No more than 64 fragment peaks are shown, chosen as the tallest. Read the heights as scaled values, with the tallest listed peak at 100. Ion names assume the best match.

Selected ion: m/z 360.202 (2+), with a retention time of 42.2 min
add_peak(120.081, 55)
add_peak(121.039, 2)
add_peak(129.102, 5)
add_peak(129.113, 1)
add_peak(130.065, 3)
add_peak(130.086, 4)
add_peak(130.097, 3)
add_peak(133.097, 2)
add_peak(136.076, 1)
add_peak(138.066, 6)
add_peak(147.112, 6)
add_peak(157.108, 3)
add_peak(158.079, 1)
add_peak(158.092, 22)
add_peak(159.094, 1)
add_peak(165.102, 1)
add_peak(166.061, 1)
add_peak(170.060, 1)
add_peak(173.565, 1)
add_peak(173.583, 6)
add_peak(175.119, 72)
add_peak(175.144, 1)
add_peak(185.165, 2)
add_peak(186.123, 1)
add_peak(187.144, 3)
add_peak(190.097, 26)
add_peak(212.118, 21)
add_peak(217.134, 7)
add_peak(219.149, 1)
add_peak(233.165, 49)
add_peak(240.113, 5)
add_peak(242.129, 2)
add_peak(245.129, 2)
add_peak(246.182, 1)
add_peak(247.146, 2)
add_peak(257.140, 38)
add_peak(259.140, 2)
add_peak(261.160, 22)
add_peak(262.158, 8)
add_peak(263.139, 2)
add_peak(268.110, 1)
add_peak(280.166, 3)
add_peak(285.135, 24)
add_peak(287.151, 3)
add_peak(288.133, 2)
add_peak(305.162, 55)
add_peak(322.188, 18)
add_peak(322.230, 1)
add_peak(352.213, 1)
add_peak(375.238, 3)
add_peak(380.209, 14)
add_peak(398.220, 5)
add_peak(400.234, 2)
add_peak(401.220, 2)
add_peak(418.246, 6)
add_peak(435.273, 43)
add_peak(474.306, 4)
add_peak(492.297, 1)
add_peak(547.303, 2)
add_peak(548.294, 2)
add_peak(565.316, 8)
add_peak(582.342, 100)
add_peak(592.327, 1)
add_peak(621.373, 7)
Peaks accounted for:
147.112: y1 +K
261.160: y3 +GG
398.220: y4 +H
582.342: y6 +LA
322.188: b3 +HLA
287.151: b6 2+ +HGG
129.102: y1-H2O
130.086: y1-NH3
380.209: y4-H2O
565.316: y6-NH3
Candidate: HLAHGGK
Confidence: 0.80

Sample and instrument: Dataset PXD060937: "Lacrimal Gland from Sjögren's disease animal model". This one is from Mus musculus. enzyme=trypsin. Acquisition: HCD on Orbitrap Fusion ETD.